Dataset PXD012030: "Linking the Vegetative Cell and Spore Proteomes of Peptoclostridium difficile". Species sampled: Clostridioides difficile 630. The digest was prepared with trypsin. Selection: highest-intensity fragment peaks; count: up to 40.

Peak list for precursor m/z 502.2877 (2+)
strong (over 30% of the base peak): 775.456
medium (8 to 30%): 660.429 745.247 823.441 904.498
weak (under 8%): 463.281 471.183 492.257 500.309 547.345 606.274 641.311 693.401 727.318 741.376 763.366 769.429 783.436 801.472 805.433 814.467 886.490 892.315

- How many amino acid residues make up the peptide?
  Number of residues: 9.

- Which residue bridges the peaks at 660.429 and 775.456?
  Between the peaks lies a gap of 115.027, matching aspartate (D), for which the residue mass is 115.027.

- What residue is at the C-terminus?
  Residue: lysine (K).

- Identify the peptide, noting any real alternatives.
  1. VEDLSTIVK (0.99)

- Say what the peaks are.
  y5 547.345
y6 660.429
y7 775.456
y8-18 886.490
y8 904.498

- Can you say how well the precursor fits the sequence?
  Computed m/z 502.2871, giving +1.1 ppm error.

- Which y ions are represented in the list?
  y5, y6, y7 and y8.

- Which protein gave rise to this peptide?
  Tyrosine--tRNA ligase (tyrS, Q18C40), residues 374 to 382.

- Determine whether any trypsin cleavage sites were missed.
  Zero missed sites.